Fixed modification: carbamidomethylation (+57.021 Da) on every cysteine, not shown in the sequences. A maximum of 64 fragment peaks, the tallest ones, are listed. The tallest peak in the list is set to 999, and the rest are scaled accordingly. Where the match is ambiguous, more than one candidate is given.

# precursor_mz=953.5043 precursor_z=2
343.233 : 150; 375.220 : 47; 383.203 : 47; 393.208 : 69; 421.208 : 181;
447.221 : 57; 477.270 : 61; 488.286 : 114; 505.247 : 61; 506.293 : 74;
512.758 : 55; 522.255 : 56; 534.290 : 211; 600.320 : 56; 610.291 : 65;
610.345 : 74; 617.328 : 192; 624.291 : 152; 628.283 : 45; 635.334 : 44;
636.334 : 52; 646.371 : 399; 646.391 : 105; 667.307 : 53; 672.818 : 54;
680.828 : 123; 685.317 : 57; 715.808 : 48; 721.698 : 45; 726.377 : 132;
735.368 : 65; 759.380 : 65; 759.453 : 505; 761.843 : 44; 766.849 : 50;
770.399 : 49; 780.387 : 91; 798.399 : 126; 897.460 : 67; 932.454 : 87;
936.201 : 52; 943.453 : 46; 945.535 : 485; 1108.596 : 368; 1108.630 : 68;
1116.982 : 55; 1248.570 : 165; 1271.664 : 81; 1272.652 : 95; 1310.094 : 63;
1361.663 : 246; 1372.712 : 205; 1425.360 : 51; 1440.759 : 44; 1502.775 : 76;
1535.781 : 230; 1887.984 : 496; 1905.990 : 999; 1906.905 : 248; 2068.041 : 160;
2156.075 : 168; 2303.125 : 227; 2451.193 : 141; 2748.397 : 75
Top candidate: IGSLYTYYWIGLTDIK (confidence 0.99)
Modifications: none | Molecular formula: C93H136N18O25 | Precursor error: +0.9 ppm | Intensity explained: 50% | Protein match: C-type lectin domain-containing protein (LOC116049739, A0A8D0AH57) | Protein positions: 134-149 | Measured neutral mass: 1904.994 Da | Order not fixed by the main ion series: I1-L4, G11-T13, D14-K16
Annotation:
343.233 : 150 = ?; 375.220 : 47 = y(3); 383.203 : 47 = ?; 393.208 : 69 = ?; 421.208 : 181 = internal-GSLY;
447.221 : 57 = ?; 477.270 : 61 = ?; 488.286 : 114 = ?; 505.247 : 61 = ?; 506.293 : 74 = a(5);
512.758 : 55 = ?; 522.255 : 56 = ?; 534.290 : 211 = b(5); 600.320 : 56 = ?; 610.291 : 65 = ?;
610.345 : 74 = ?; 617.328 : 192 = b(6)-H2O; 624.291 : 152 = ?; 628.283 : 45 = ?; 635.334 : 44 = b(6);
636.334 : 52 = y(10)^2; 646.371 : 399 = y(6); 646.391 : 105 = ?; 667.307 : 53 = ?; 672.818 : 54 = ?;
680.828 : 123 = ?; 685.317 : 57 = ?; 715.808 : 48 = ?; 721.698 : 45 = ?; 726.377 : 132 = ?;
735.368 : 65 = ?; 759.380 : 65 = y(12)-H2O^2; 759.453 : 505 = y(7); 761.843 : 44 = ?; 766.849 : 50 = ?;
770.399 : 49 = a(7); 780.387 : 91 = b(7)-H2O; 798.399 : 126 = b(7); 897.460 : 67 = ?; 932.454 : 87 = ?;
936.201 : 52 = ?; 943.453 : 46 = b(8)-H2O; 945.535 : 485 = y(8); 1108.596 : 368 = y(9); 1108.630 : 68 = ?;
1116.982 : 55 = ?; 1248.570 : 165 = ?; 1271.664 : 81 = y(10); 1272.652 : 95 = ?; 1310.094 : 63 = ?;
1361.663 : 246 = ?; 1372.712 : 205 = y(11); 1425.360 : 51 = ?; 1440.759 : 44 = ?; 1502.775 : 76 = ?;
1535.781 : 230 = y(12); 1887.984 : 496 = ?; 1905.990 : 999 = precursor; 1906.905 : 248 = ?; 2068.041 : 160 = ?;
2156.075 : 168 = ?; 2303.125 : 227 = ?; 2451.193 : 141 = ?; 2748.397 : 75 = ?

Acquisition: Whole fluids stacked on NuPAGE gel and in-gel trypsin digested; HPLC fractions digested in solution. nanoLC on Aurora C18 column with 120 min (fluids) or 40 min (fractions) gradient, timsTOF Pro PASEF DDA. Cleavage enzyme: trypsin. Acquired on timsTOF Pro.